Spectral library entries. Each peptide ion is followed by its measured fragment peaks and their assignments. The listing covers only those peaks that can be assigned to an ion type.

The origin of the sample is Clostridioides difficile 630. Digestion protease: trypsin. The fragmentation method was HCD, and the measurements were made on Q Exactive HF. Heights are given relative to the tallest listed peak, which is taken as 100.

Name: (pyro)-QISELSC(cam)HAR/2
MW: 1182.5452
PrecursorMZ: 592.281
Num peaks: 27
101.072 5 imm Q
102.056 14 imm E
110.072 6 imm H
173.129 49 int IS-CO
175.119 20 y1
189.087 8 int SE-CO
197.129 24 a2
199.072 33 int SE-H2O
201.124 23 int IS
217.082 40 int SE
225.124 7 b2
246.157 17 y2
294.145 6 b3-H2O
312.155 22 b3
372.184 14 y6 2+
383.216 15 y3
423.188 18 b4-H2O
427.702 8 y7-H2O 2+
441.198 12 b4
480.222 14 y8 2+
543.247 28 y4
583.280 6 p-H2O 2+
613.248 6 y5-NH3
630.279 100 y5
743.362 49 y6
872.404 13 y7
959.433 13 y8
P(correct): 0.99

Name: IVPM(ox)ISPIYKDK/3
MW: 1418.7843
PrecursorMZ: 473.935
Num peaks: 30
129.103 42 y1-H2O
130.086 9 y1-NH3
136.076 19 imm Y
147.113 13 y1
183.149 7 int PI-CO
185.165 100 a2
211.144 6 int PI
213.160 21 b2
244.129 6 y2-H2O
245.095 59 int PM(ox)
262.140 30 y2
277.153 6 y4 2+
292.166 17 int YK
358.182 14 int PM(ox)I
372.224 6 y3-H2O
382.220 12 y6 2+
390.235 17 y3
403.218 13 y10 3+
407.191 9 int YKD
445.212 43 int PM(ox)IS
502.303 6 int PIYK
542.266 12 int PM(ox)ISP
553.299 54 y4
572.324 15 y10-CH4SO 2+
604.324 23 y10 2+
655.350 9 int PM(ox)ISPI
666.379 7 y5
763.436 36 y6
850.467 33 y7
963.551 29 y8
P(correct): 0.99

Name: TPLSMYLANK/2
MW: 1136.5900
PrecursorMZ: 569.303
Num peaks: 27
129.103 60 y1-H2O
130.087 15 y1-NH3
136.076 15 imm Y
147.113 28 y1
171.113 62 a2
183.150 64 int PL-CO
199.108 42 b2
211.144 25 int PL
219.081 7 int SM
244.130 11 y2-NH3
261.156 41 y2
294.182 8 b3-H2O
298.177 12 int PLS
312.192 18 b3
332.195 35 y3
381.214 9 b4-H2O
382.144 21 int SMY
399.224 8 b4
445.279 22 y4
495.227 13 int LSMY
509.775 9 y9-H2O 2+
518.779 25 y9 2+
592.279 8 int PLSMY
608.340 31 y5
739.382 24 y6
826.412 100 y7
939.498 55 y8
P(correct): 0.99